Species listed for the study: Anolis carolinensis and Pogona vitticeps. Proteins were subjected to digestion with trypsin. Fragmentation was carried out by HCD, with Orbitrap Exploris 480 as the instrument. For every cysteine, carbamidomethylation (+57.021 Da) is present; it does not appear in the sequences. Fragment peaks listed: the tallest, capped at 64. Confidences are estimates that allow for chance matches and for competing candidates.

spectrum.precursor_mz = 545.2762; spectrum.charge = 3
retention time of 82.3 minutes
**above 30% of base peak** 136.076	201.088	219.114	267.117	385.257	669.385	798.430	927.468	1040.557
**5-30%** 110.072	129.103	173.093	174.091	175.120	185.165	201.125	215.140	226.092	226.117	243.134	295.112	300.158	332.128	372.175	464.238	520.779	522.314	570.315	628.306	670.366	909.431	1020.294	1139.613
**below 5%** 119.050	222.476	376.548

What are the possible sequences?
YMAEVLEEFHPIR
Estimated confidence: 99%

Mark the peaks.
110.072,imm. H
136.076,imm. Y
173.093,int AE-CO
175.120,y1
201.088,int AE
215.140,int LE-CO
243.134,int LE
267.117,a2
295.112,b2
300.158,int AEV
332.128,int MAE
372.175,int LEE
385.257,y3
464.238,y7++
520.779,y8++
522.314,y4
570.315,y9++
669.385,y5
670.366,y11++
798.430,y6
927.468,y7
1040.557,y8
1139.613,y9